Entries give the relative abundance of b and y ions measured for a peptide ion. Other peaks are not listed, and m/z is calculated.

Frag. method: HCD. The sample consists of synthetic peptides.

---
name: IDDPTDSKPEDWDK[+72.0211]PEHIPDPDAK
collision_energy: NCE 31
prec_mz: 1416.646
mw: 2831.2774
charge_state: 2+
mz: [147.113, 218.150, 229.118, 344.145, 430.230, 542.246, 545.257, 642.309, 657.273, 744.305, 755.393, 872.400, 892.452, 980.950, 1021.495, 1044.997, 1088.513, 1095.995, 1098.495, 1118.548, 1202.035, 1213.522, 1245.077, 1250.561, 1302.590, 1308.075, 1318.664, 1343.593, 1433.691, 1514.628, 1619.770, 1714.744, 1960.892]
rel_int: [12, 230, 14, 7, 999, 15, 87, 587, 118, 104, 149, 181, 106, 29, 23, 24, 306, 13, 6, 138, 202, 187, 217, 10, 107, 30, 192, 35, 36, 99, 35, 19, 153]
label: ["y1", "y2", "b2", "b3", "y4", "b5", "y5", "y6", "b6", "b7", "y7", "b8", "y8", "y16^2", "y9", "y17^2", "y18^2", "b18^2", "b10", "y10", "b20^2", "b11", "y21^2", "b21^2", "y22^2", "b22^2", "y11", "b23^2", "y12", "b13", "y13", "b14", "y16"]

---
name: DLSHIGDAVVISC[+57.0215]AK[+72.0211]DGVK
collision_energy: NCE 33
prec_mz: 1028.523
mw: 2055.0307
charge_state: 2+
mz: [147.113, 229.118, 246.181, 303.203, 316.150, 418.230, 453.209, 504.261, 560.803, 566.293, 604.320, 618.346, 623.315, 689.383, 738.342, 809.379, 908.447, 1007.516, 1120.600, 1207.632, 1490.752, 1810.864]
rel_int: [120, 46, 30, 294, 38, 185, 999, 19, 10, 386, 13, 179, 107, 144, 278, 297, 353, 313, 161, 45, 109, 37]
label: ["y1", "b2", "y2", "y3", "b3", "y4", "b4", "b10^2", "b11^2", "b5", "b12^2", "y5", "b6", "y6", "b7", "b8", "b9", "b10", "b11", "b12", "y14", "b17"]

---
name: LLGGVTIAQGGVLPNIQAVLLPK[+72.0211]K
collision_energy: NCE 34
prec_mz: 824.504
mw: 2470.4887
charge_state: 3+
mz: [147.113, 227.175, 284.197, 341.218, 347.229, 440.287, 444.282, 541.334, 557.366, 646.900, 654.419, 670.450, 703.443, 725.456, 769.518, 840.555, 853.514, 910.536, 967.557, 968.614, 1066.625, 1081.698, 1179.710, 1195.741, 1276.762, 1292.794, 1390.805, 1405.878, 1503.889]
rel_int: [43, 57, 49, 31, 91, 49, 999, 62, 211, 62, 57, 129, 11, 26, 130, 197, 40, 18, 76, 119, 113, 50, 76, 30, 25, 194, 14, 16, 9]
label: ["y1", "b2", "b3", "b4", "y2", "b5", "y3", "b6", "y4", "y11^2", "b7", "y5", "y12^2", "b8", "y6", "y7", "b9", "b10", "b11", "y8", "b12", "y9", "b13", "y10", "b14", "y11", "b15", "y12", "b16"]

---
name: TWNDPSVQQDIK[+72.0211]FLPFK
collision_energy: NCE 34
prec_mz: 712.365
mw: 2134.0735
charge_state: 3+
mz: [147.113, 288.134, 294.181, 391.234, 402.177, 426.255, 504.318, 517.204, 651.386, 701.289, 800.357, 809.946, 851.503, 928.416, 964.587, 1079.614, 1171.501, 1207.672, 1284.585, 1335.731]
rel_int: [187, 317, 187, 999, 40, 39, 216, 269, 215, 121, 161, 28, 354, 28, 114, 184, 42, 121, 46, 28]
label: ["y1", "b2", "y2", "y3", "b3", "y6^2", "y4", "b4", "y5", "b6", "b7", "y13^2", "y6", "b8", "y7", "y8", "b10", "y9", "b11", "y10"]

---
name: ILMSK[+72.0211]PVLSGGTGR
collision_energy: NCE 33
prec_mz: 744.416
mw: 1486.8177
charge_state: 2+
mz: [175.119, 227.175, 232.140, 422.238, 447.231, 522.296, 534.263, 647.347, 746.416, 843.468, 1043.584, 1130.616, 1261.657]
rel_int: [130, 235, 26, 25, 66, 31, 82, 41, 29, 999, 76, 188, 147]
label: ["y1", "b2", "y2", "y9^2", "y5", "y10^2", "y6", "y7", "y8", "y9", "y10", "y11", "y12"]

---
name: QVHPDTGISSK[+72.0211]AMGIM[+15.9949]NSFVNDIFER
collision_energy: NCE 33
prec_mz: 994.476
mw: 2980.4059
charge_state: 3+
mz: [175.119, 226.119, 228.134, 304.162, 365.193, 451.230, 564.314, 647.325, 679.341, 694.319, 793.384, 848.426, 892.452, 935.458, 1022.490, 1039.521, 1126.553, 1222.606, 1240.596, 1293.643, 1387.631, 1424.684, 1481.705, 1500.715, 1557.737]
rel_int: [388, 50, 111, 104, 277, 451, 279, 109, 190, 55, 524, 210, 467, 152, 293, 999, 391, 166, 541, 235, 268, 132, 108, 61, 168]
label: ["y1", "y3^2", "b2", "y2", "b3", "y3", "y4", "b12^2", "y5", "y11^2", "y6", "b8", "y7", "b9", "b10", "y8", "y9", "b11", "y10", "b12", "y11", "b13", "b14", "y12", "y13"]

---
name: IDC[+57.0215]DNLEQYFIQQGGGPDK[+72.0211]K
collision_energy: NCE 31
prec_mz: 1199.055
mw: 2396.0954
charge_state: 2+
mz: [147.113, 229.118, 347.229, 389.149, 462.256, 504.176, 559.309, 616.330, 673.352, 730.373, 858.432, 986.490, 1099.574, 1246.643, 1409.706, 1537.765, 1666.807, 1779.891, 1893.934]
rel_int: [113, 43, 622, 3, 54, 24, 410, 450, 342, 999, 390, 610, 703, 597, 467, 195, 185, 18, 27]
label: ["y1", "b2", "y2", "b3", "y3", "b4", "y4", "y5", "y6", "y7", "y8", "y9", "y10", "y11", "y12", "y13", "y14", "y15", "y16"]

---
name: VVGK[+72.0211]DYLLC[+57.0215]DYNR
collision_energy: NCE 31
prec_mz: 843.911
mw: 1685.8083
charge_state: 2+
mz: [175.119, 199.144, 256.166, 289.162, 420.687, 452.225, 456.282, 558.761, 567.252, 571.309, 699.834, 734.372, 953.451, 960.540]
rel_int: [845, 748, 248, 448, 360, 999, 294, 59, 673, 230, 188, 244, 21, 124]
label: ["y1", "b2", "b3", "y2", "y6^2", "y3", "b4", "y8^2", "y4", "b5", "b11^2", "b6", "y7", "b8"]